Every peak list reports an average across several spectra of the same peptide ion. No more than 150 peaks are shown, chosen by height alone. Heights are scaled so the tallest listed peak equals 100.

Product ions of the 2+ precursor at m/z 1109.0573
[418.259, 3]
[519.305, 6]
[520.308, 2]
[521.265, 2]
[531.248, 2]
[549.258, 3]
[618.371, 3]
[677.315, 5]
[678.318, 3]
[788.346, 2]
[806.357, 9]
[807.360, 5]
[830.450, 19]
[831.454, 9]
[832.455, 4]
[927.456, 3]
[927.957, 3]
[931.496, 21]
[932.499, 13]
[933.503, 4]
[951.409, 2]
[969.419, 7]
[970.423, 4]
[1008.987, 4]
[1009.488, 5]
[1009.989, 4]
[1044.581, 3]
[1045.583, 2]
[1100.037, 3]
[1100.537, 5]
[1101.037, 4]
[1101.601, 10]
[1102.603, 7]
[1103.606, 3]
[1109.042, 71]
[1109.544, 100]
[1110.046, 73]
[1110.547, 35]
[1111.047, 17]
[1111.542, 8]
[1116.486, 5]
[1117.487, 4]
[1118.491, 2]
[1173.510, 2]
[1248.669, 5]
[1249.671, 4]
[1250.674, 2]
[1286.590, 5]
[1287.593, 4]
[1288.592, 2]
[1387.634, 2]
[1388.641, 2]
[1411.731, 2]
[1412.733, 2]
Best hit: LSYGGAQEYFGITPDVTTLGK
Assignment confidence: very strong, 99%
Mods: none; Molecular formula: C101H153N23O33; Monoisotopic mass: 2216.1001 Da; Share of listed intensity explained: 95%; Backbone bonds with an ion: 13 of 20; Residues whose order the peaks leave open: L1-S2, G4-A6, P14-D15, T18-K21
Fragment ions: 418.259 (y4+) | 519.305 (y5+) | 520.308 (y5+ iso1) | 521.265 (a6+) | 531.248 (b6-H2O+) | 549.258 (b6+) | 618.371 (y6+) | 677.315 (b7+) | 678.318 (b7+ iso1) | 788.346 (b8-H2O+) | 806.357 (b8+) | 807.360 (b8+ iso1) | 830.450 (y8+) | 831.454 (y8+ iso1) | 832.455 (y8+ iso2) | 927.456 (y18++) | 927.957 (y18++ iso1) | 931.496 (y9+) | 932.499 (y9+ iso1) | 933.503 (y9+ iso2) | 951.409 (b9-H2O+) | 969.419 (b9+) | 970.423 (b9+ iso1) | 1008.987 (y19++) | 1009.488 (y19++ iso1) | 1009.989 (y19++ iso2) | 1044.581 (y10+) | 1045.583 (y10+ iso1) | 1100.037 (precursor-H2O++) | 1100.537 (precursor-H2O++ iso1) | 1101.037 (precursor-H2O++ iso2) | 1101.601 (y11+) | 1102.603 (y11+ iso1) | 1103.606 (y11+ iso2) | 1109.042 (precursor++) | 1109.544 (precursor++ iso1) | 1110.046 (precursor++ iso2) | 1110.547 (precursor++ iso3) | 1116.486 (b10+) | 1117.487 (b10+ iso1) | 1118.491 (b10+ iso2) | 1173.510 (b11+) | 1248.669 (y12+) | 1249.671 (y12+ iso1) | 1250.674 (y12+ iso2) | 1286.590 (b12+) | 1287.593 (b12+ iso1) | 1288.592 (b12+ iso2) | 1387.634 (b13+) | 1388.641 (b13+ iso1) | 1411.731 (y13+) | 1412.733 (y13+ iso1)

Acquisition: The specimen is from Zea mays. Ions fragmented via CID.